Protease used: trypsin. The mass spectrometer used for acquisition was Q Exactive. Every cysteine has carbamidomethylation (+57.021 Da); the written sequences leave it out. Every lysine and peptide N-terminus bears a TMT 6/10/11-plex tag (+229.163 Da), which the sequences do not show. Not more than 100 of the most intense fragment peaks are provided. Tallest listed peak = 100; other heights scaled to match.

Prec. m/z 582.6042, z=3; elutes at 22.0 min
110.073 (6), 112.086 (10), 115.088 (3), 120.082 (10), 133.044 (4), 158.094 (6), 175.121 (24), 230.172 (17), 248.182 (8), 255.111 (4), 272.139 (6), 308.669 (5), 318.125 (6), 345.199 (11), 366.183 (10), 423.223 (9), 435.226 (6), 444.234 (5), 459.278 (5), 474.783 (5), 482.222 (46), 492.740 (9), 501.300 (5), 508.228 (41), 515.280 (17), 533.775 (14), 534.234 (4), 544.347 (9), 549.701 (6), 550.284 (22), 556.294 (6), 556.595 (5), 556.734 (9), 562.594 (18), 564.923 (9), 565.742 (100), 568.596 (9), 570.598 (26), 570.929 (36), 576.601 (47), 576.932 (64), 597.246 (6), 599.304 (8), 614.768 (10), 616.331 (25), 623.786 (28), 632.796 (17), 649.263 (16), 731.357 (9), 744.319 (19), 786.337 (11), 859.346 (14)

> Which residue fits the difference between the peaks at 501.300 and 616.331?
It works out to 115.031, which fits aspartate (D) (residue mass 115.027).

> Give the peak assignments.
175.121 (y1 +R); 482.222 (y3 +FC); 597.246 (y4 +D); 744.319 (y5 +F); 859.346 (y6 +D); 508.228 (y7^2 +R); 565.742 (y8^2 +D); 345.199 (b1 +D); 501.300 (b2 +R); 616.331 (b3 +D); 308.669 (b3^2); 731.357 (b4 +D); 366.183 (b4^2); 444.234 (b5^2 +R); 632.796 (b8^2 +DFD); 158.094 (y1-NH3); 318.125 (y2-NH3); 556.734 (y8-H2O^2); 599.304 (b3-NH3); 435.226 (b5-H2O^2); 492.740 (b6-H2O^2); 623.786 (b8-H2O^2); 576.601 (precursor-H2O^3); 576.932 (precursor-NH3^3); 272.139 (int. RD); 534.234 (int. DRDF); 112.086 (imm R-NH3); 120.082 (imm F); 133.044 (imm C(cam)); 230.172 (tag ion)

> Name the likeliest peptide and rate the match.
DRDDRDFDFCR, probability 99%